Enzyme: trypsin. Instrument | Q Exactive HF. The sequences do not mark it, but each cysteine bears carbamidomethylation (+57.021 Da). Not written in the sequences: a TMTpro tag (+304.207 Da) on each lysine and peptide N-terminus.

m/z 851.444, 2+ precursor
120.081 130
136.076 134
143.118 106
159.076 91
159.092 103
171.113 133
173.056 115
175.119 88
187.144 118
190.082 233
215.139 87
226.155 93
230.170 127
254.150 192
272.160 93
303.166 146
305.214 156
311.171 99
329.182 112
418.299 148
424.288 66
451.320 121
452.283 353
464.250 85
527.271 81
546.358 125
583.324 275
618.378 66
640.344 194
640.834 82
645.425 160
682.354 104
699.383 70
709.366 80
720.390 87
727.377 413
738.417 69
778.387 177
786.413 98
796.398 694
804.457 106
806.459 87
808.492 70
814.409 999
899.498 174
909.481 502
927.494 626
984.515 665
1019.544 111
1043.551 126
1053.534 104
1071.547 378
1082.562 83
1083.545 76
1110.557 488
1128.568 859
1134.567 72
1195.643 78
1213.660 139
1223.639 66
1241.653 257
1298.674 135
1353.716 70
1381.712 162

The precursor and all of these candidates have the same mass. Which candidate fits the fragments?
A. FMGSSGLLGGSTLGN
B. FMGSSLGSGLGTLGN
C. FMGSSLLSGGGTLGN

Option B: FMGSSLGSGLGTLGN.

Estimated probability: 0.99
Fragment annotation: 814.409: b(5), 1128.568: b(9), 796.398: b(5)-H2O, 984.515: b(7), 927.494: b(6), 909.481: b(6)-H2O, 1110.557: b(9)-H2O, 727.377: b(4), 1071.547: b(8), 452.283: b(1), 583.324: b(2), 1241.653: b(10), 190.082: y(2), 640.344: b(3), 254.150: internal LGT-H2O, 899.498: a(6), 1381.712: b(12)-H2O, 305.214: tag ion, 303.166: y(3), 1213.660: a(10), 1298.674: b(11), 171.113: internal LG, 120.081: imm. F, 1043.551: a(8), 187.144: internal TL-CO, 173.056: y(2)-NH3, 329.182: internal GLGT, 143.118: internal LG-CO, 1053.534: b(8)-H2O, 786.413: a(5), 272.160: internal LGT, 159.076: internal GT, 215.139: internal TL, 709.366: b(4)-H2O, 699.383: a(4), 424.288: a(1), 1223.639: b(10)-H2O